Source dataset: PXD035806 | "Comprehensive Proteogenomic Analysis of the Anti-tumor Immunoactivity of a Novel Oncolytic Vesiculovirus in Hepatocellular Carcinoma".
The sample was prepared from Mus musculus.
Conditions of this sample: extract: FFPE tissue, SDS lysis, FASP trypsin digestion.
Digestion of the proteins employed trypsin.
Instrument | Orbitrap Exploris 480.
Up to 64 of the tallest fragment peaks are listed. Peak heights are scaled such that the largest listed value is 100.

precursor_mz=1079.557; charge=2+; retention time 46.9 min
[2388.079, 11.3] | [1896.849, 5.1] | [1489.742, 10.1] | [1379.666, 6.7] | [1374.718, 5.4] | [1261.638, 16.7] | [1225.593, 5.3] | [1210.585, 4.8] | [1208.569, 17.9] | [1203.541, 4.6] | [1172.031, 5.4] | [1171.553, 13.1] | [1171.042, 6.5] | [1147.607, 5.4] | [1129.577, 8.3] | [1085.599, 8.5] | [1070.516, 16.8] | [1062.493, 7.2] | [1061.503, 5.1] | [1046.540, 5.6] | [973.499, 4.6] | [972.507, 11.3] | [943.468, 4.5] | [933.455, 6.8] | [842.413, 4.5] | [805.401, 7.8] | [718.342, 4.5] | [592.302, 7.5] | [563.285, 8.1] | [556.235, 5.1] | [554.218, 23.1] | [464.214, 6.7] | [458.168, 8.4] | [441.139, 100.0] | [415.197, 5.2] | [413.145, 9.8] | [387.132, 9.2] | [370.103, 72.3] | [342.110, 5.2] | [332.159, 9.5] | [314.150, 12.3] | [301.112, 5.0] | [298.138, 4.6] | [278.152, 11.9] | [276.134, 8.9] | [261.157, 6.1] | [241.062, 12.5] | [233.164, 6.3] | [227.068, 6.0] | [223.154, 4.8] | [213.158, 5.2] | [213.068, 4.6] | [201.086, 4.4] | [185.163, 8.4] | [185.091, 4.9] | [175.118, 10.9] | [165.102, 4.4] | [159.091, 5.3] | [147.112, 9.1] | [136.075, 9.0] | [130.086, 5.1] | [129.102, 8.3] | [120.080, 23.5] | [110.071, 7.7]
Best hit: VIQGDGVDINTLQEIVEGMK (prob. 0.99)
Elemental formula: C92H156N24O33S | Monoisotopic mass: 2157.0987 Da | Intensity explained: 19% | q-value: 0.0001 | Source protein: Nicotinamide phosphoribosyltransferase (Nampt, Q99KQ4) | Protein positions: 350-369 | Neutral mass: 2157.099 Da
Fragment assignments: 147.11 (y1), 278.15 (y2), 464.21 (y4), 563.29 (y5), 805.40 (y7), 933.46 (y8), 1046.54 (y9), 1147.61 (y10), 1261.64 (y11), 1374.72 (y12), 1489.74 (y13), 213.16 (b2), 129.10 (y1-H2O), 130.09 (y1-NH3), 1129.58 (y10-H2O), 185.16 (a2)